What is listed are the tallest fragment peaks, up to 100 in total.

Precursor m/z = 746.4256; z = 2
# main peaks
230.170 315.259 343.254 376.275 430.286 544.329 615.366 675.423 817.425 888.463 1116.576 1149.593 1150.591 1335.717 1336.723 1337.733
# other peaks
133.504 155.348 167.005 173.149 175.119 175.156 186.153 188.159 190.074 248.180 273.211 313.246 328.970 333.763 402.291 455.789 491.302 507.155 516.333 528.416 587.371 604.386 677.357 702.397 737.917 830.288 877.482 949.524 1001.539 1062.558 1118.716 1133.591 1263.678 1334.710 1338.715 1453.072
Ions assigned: 376.275 y1 +K[TMT6plex] | 491.302 y2 +D | 604.386 y3 +L | 675.423 y4 +A | 877.482 y6 +SD | 1062.558 y8 +NA | 1149.593 y9 +S | 343.254 b1 +[TMT6plex]-I | 430.286 b2 +S | 544.329 b3 +N | 615.366 b4 +A | 702.397 b5 +S | 817.425 b6 +D | 888.463 b7 +A | 1001.539 b8 +L | 1116.576 b9 +D | 315.259 a1 | 402.291 a2 | 516.333 a3 | 587.371 a4 | 737.917 p-NH3 2+ | 230.170 tag ion | 1150.591 y9 13C
Likeliest peptide: [TMT6plex]-ISNASDALDK[TMT6plex]
P(correct): 99%
Mods: a TMT 6/10/11-plex tag on the N-terminus and a TMT 6/10/11-plex tag on K10
Precursor error: +1.4 ppm
Explained intensity: 76%
Bonds covered: 9 of 9
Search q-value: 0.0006
Precursor neutral mass: 1490.837 Da
Specificity: one end was not made by the enzyme
Order not fixed by the main ion series: none

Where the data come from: The analysed material came from Homo sapiens. Recorded for this sample: material: lung tissue; clinical group: never-smoker lung adenocarcinoma without EGFR or ALK alteration; extract: tryptic peptides, high-pH reversed-phase fraction, global proteome; fraction: 14. For digestion, trypsin was used. Fragmentation by HCD; spectra measured on Q Exactive.